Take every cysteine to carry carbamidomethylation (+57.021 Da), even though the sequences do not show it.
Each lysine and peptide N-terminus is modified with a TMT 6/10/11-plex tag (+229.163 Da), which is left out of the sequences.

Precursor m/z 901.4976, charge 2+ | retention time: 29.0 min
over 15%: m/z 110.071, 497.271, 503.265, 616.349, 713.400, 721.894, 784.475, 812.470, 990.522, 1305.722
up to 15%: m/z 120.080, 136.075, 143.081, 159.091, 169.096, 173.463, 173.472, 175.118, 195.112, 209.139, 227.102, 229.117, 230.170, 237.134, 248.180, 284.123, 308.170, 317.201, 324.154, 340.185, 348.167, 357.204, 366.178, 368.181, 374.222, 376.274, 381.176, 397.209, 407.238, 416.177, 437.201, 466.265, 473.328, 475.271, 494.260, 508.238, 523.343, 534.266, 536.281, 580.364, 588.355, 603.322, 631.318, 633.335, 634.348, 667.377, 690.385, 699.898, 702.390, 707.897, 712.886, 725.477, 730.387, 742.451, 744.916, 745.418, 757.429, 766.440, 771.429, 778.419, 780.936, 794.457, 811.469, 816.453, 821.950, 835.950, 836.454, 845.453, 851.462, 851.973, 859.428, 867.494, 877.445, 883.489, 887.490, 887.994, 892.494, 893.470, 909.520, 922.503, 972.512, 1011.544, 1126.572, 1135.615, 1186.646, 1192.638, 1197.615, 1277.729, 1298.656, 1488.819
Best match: SGELPVPPEGIHVEL
ID confidence: confident
Modifications: only the fixed ones
Formula: C79[13C]4H133N18[15N]O25
Calculated mass: 1800.9825 Da
Mass error: -1.0 ppm
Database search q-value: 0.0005
From protein: Peptidyl-prolyl cis-trans isomerase (CTHT_0027920, G0S7F1)
Position in protein: 193-207
Taxon: Chaetomium thermophilum
Precursor neutral mass: 1800.981 Da
Residues whose order the peaks leave open: P8-E9
Annotation:
497.271	y4
667.377	y6 +GI
893.470	y8 +PE
990.522	y9 +P
1186.646	y11 +PV
317.201	b1 +S
374.222	b2 +G
503.265	b3 +E
616.349	b4 +L
713.400	b5 +P
812.470	b6 +V
909.520	b7 +P
1135.615	b9 +PE
1192.638	b10 +G
1305.722	b11 +I
721.894	b12^2 +H
771.429	b13^2 +V
835.950	b14^2 +E
972.512	y9-H2O
794.457	b6-H2O
712.886	b12-H2O^2
475.271	a3
588.355	a4
784.475	a6
1277.729	a11
892.494	prec-H2O^2
195.112	internal PP
209.139	internal HV-CO
227.102	internal PE
229.117	internal VE
237.134	internal HV
284.123	internal PEG
308.170	internal GIH
324.154	internal PPE
340.185	internal ELP
348.167	internal HVE-H2O
366.178	internal HVE
381.176	internal PPEG
397.209	internal GELP
407.238	internal GIHV
494.260	internal PPEGI
534.266	internal PEGIH
631.318	internal PPEGIH
633.335	internal PEGIHV
110.071	imm(H)
230.170	tag ion
836.454	b14^2 13C

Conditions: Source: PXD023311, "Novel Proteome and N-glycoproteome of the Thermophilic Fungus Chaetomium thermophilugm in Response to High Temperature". Sample species: Thermochaetoides thermophila. The sample: strain: CGMCC 3.17990; material: mycelium; medium: CCM medium; time: 3 days growth; temperature: 30, 50 and 55 °C mixed in one TMT set; fraction: 9. Enzyme used for proteolysis: trypsin. The peptide ions were fragmented by HCD; the mass spectrometer was Q Exactive Plus.